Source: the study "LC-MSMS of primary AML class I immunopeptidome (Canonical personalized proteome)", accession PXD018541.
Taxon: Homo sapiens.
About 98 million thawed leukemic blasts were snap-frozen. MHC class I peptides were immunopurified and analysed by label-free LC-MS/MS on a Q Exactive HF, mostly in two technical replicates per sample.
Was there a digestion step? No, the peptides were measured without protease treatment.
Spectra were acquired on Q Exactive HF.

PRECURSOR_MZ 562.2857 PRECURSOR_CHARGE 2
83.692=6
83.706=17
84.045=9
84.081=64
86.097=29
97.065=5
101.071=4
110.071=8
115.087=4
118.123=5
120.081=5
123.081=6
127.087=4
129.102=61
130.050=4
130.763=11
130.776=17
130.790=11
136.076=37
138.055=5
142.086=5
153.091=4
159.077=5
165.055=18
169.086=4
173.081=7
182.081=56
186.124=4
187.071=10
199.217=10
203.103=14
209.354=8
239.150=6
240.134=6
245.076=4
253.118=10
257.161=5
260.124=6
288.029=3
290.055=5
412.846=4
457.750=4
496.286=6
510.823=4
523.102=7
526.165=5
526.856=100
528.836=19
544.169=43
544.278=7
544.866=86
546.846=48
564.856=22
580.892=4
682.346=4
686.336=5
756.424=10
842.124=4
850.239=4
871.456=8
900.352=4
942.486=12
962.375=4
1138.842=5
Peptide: KQKELEDAY
Reliability: 99%
Other possibilities: nothing close
Precursor mass error: +1.0 ppm | Protein: Coiled-coil domain-containing protein 124 (CCDC124, Q96CT7) | Position in protein: 30-38 | Species: Homo sapiens
Peaks accounted for:
83.692=6 <unassigned>
83.706=17 <unassigned>
84.045=9 <imm E-H2O>
84.081=64 <imm K-NH3>
86.097=29 <imm L/I>
97.065=5 <unassigned>
101.071=4 <imm Q>
110.071=8 <unassigned>
115.087=4 <unassigned>
118.123=5 <unassigned>
120.081=5 <unassigned>
123.081=6 <unassigned>
127.087=4 <unassigned>
129.102=61 <unassigned>
130.050=4 <unassigned>
130.763=11 <unassigned>
130.776=17 <unassigned>
130.790=11 <unassigned>
136.076=37 <imm Y>
138.055=5 <unassigned>
142.086=5 <unassigned>
153.091=4 <unassigned>
159.077=5 <unassigned>
165.055=18 <unassigned>
169.086=4 <unassigned>
173.081=7 <unassigned>
182.081=56 <y_1>
186.124=4 <unassigned>
187.071=10 <unassigned>
199.217=10 <unassigned>
203.103=14 <unassigned>
209.354=8 <unassigned>
239.150=6 <b_2-H2O>
240.134=6 <b_2-NH3>
245.076=4 <unassigned>
253.118=10 <y_2>
257.161=5 <b_2>
260.124=6 <unassigned>
288.029=3 <unassigned>
290.055=5 <unassigned>
412.846=4 <unassigned>
457.750=4 <unassigned>
496.286=6 <b_4-H2O>
510.823=4 <unassigned>
523.102=7 <unassigned>
526.165=5 <unassigned>
526.856=100 <unassigned>
528.836=19 <unassigned>
544.169=43 <unassigned>
544.278=7 <unassigned>
544.866=86 <unassigned>
546.846=48 <unassigned>
564.856=22 <unassigned>
580.892=4 <unassigned>
682.346=4 <unassigned>
686.336=5 <unassigned>
756.424=10 <b_6>
842.124=4 <unassigned>
850.239=4 <unassigned>
871.456=8 <b_7>
900.352=4 <unassigned>
942.486=12 <b_8>
962.375=4 <unassigned>
1138.842=5 <unassigned>